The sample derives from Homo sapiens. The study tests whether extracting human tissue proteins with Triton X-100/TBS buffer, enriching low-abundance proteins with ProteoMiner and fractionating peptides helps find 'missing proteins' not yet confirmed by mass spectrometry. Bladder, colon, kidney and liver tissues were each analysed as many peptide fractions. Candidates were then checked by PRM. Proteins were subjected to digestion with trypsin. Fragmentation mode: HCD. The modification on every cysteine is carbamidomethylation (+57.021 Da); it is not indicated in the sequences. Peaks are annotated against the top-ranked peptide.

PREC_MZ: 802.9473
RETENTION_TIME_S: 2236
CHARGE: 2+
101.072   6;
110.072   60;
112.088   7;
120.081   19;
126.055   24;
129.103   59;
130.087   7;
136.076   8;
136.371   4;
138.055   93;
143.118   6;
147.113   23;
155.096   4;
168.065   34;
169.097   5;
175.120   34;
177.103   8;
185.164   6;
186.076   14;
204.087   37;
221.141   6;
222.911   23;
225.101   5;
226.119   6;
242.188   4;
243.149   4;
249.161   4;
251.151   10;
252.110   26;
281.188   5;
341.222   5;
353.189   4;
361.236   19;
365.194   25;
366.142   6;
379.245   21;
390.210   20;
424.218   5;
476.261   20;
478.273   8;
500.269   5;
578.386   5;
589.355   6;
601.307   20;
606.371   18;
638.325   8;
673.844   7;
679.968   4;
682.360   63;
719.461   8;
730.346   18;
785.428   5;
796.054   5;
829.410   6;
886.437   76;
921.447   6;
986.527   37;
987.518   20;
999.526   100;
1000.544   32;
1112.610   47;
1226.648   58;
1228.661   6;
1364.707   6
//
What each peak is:
- 110.072: imm(H)
- 112.088: imm(R-NH3)
- 175.120: y1
- 242.188: b2
- 251.151: internal LH
- 252.110: internal HN
- 341.222: internal NIL
- 361.236: b3-H2O
- 365.194: internal LHN
- 379.245: b3
- 476.261: b4-NH3
- 500.269: y11 2+
- 589.355: b5-NH3
- 601.307: y7
- 606.371: b5
- 673.844: y14-NH3 2+
- 682.360: y14 2+
- 719.461: b6
- 730.346: y8
- 829.410: y9
- 886.437: y10
- 999.526: y11
- 1112.610: y12
- 1226.648: y13
Interpretation: KLHNILGVETGGPGGR (prob. 0.99)
Cleavages seen: 9 of 15
Stretches of unproven order: K1-L2, T10-G15